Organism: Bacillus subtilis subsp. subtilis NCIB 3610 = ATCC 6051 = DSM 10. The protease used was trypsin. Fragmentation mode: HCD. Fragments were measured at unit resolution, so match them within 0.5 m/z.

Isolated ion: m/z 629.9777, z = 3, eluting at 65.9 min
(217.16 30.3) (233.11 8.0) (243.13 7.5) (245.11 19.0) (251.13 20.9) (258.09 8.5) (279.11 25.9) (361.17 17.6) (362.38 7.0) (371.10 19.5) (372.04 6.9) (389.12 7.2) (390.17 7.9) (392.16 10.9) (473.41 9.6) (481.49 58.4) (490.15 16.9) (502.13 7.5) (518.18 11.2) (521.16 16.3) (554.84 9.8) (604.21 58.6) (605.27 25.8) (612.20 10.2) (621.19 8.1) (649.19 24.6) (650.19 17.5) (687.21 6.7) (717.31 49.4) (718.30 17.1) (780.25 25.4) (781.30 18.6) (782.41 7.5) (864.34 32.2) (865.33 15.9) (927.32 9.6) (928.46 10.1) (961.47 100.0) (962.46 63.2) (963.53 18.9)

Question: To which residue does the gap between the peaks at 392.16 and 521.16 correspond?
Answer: Between the peaks lies a gap of 129.00, matching glutamate (E), for which the residue mass is 129.04.

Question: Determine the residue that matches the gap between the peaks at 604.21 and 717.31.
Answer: Taking the difference yields 113.10, in agreement with leucine or isoleucine (L/I), residue mass 113.08.

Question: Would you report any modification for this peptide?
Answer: No.

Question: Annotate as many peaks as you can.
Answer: a2 = 251.13 | b2 = 279.11 | y3 = 361.17 | b3 = 392.16 | y8²⁺ = 481.49 | y4 = 490.15 | b4 = 521.16 | y9²⁺ = 554.84 | y5 = 604.21 | y5 isotope = 605.27 | a5 = 621.19 | b5 = 649.19 | y6 = 717.31 | y6 isotope = 718.30 | b6 = 780.25 | y7 = 864.34 | y7 isotope = 865.33 | b7 = 927.32 | y8 = 961.47 | y8 isotope = 962.46

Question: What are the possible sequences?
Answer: MFIEQMFPFINESVR, almost certain

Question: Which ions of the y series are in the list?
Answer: y3, y4, y5, y6, y7, y8 and y9.

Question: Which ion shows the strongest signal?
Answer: The identity of the m/z 961.47 peak is y8: the last 8 residues (PFINESVR), charge 1+.

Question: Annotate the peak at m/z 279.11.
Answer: You are looking at b2 at m/z 279.11, which corresponds to the first 2 residues (MF), charge 1+.

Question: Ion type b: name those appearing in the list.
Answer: b2, b3, b4, b5, b6 and b7.